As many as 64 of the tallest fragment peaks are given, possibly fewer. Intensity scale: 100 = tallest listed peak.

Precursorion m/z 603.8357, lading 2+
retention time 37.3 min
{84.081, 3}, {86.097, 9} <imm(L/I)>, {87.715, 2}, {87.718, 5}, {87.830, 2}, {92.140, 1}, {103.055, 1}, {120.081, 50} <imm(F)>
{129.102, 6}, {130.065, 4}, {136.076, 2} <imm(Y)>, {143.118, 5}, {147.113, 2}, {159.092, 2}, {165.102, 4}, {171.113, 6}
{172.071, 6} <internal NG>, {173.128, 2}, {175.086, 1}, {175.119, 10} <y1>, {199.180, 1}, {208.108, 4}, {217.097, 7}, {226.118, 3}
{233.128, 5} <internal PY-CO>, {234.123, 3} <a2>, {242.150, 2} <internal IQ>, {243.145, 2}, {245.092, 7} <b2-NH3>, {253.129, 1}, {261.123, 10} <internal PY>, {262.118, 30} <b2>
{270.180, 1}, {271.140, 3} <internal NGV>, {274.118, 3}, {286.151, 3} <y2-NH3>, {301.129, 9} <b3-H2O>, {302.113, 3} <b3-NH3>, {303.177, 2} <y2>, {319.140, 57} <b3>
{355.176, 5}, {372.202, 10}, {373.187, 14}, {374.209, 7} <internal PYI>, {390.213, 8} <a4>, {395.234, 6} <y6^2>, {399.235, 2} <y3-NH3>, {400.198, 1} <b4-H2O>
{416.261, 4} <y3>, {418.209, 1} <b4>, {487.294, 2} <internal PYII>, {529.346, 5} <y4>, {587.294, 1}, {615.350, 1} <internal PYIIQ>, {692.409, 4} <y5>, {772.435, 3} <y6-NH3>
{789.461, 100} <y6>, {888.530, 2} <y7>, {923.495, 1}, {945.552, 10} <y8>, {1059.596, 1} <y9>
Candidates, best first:
1) FNGVPYIIQR | high
Modifications: none
Molecular formula: C57H87N15O14
Calculated mass: 1205.6557 Da
Mass error: +1.0 ppm
Explained intensity: 79%
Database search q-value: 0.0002
Protein's organism: Acetivibrio thermocellus
Neutral mass: 1205.657 Da
Order taken from the database: none

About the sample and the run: Sample details: organism: SEM1b microbial consortium (Ruminiclostridium thermocellum, Coprothermobacter proteolyticus, Methanothermobacter thermautotrophicus and others); material: cells from culture; medium: spruce cellulose medium; time: 23 h. The digest was prepared with trypsin. The instrument in this experiment was Q Exactive; ions were fragmented by HCD.